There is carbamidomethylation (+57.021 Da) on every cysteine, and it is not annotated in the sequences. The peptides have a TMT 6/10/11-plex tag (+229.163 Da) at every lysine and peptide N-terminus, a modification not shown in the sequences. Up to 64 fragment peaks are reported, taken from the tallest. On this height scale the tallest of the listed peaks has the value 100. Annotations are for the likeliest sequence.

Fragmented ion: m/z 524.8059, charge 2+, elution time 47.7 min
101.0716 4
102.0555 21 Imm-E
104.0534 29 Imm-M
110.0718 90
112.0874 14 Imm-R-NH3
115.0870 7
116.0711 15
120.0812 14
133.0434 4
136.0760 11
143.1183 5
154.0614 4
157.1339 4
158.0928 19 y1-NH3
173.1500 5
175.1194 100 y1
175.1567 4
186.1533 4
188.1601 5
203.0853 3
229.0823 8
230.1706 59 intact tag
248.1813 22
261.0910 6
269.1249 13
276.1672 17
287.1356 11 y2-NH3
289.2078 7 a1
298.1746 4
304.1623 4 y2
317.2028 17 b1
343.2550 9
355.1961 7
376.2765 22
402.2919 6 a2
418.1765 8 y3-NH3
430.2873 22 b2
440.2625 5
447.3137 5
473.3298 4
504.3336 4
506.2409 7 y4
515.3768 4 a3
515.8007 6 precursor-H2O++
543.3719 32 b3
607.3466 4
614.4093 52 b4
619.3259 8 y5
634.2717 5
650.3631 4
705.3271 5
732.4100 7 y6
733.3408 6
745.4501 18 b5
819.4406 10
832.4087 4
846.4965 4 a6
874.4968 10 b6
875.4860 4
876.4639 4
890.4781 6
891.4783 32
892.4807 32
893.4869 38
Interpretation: SLLAMER
Assignment confidence: high, 99%
Molecular formula: C42[13C]4H82N11[15N]O13S; Precursor error: +2.2 ppm; Explained intensity: 50%; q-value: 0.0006; Protein's organism: Oreochromis niloticus; Measured neutral mass: 1047.597 Da; Stretches of unproven order: none

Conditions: Sample from Oreochromis niloticus niloticus. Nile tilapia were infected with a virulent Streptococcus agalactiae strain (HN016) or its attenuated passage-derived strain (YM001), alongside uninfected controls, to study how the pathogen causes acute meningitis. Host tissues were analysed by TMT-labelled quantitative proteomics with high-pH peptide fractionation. Recorded for this sample: fraction: 5. Enzymatic digestion was performed using trypsin. Fragmentation: HCD; instrument: Q Exactive.